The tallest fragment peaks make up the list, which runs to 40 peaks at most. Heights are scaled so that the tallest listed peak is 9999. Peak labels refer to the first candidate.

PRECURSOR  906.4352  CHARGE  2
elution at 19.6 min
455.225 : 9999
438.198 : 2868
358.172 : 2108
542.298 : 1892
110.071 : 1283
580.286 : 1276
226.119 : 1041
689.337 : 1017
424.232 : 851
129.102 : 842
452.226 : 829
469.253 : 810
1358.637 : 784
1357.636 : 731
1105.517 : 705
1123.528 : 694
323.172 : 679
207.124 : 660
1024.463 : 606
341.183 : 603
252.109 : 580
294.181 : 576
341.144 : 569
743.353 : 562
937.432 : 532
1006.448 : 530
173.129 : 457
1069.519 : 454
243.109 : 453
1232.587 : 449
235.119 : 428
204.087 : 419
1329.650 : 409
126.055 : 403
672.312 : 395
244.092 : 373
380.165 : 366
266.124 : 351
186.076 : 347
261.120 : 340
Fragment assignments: y2+ +QN (261.120) | y3+ +P (358.172) | y4+ +P (455.225) | y6+ +PH (689.337) | y10+ (1069.519) | y11+ +Y (1232.587) | b4+ (452.226) | b5+ +Q (580.286) | b6+ +Y (743.353) | b8+ +GH (937.432) | b9+ +S (1024.463) | b10+ +V (1123.528) | b12+ +PH (1357.636) | y2-H2O+ (243.109) | y2-NH3+ (244.092) | y3-NH3+ (341.144) | y4-NH3+ (438.198) | y6-NH3+ (672.312) | b9-H2O+ (1006.448) | b10-H2O+ (1105.517) | a2+ (173.129) | a4+ (424.232) | a12+ (1329.650) | int PH-CO (207.124) | int PQ (226.119) | int PH (235.119) | int NH (252.109) | int HQ (266.124) | int PPQ (323.172) | imm H (110.071) | b12+ M+1 (1358.637)
Putative peptide: SINHQYGHSVPHPPQN
Confidence: near certain, 99%
Competing matches: none in contention
Modified residues: none; Formula: C79H114N26O24; Intensity explained: 84%; From protein: PDZ and LIM domain protein 3 isoform X1 (LOC103517780, A0A1S3DG36); Organism: Diaphorina citri

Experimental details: Sample source (organism): Diaphorina citri. The study develops methods to extract endogenous peptides from the Asian citrus psyllid, the insect vector of the bacteria causing Huanglongbing, and describes its native peptidome with a focus on candidate neuropeptides. Phenol, chloroform/methanol and TCA/acetone extraction methods were compared. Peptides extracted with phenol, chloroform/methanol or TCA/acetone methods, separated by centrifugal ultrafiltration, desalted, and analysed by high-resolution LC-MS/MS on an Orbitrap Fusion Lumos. The samples were not digested with a protease. Instrument for these spectra: Orbitrap Fusion Lumos.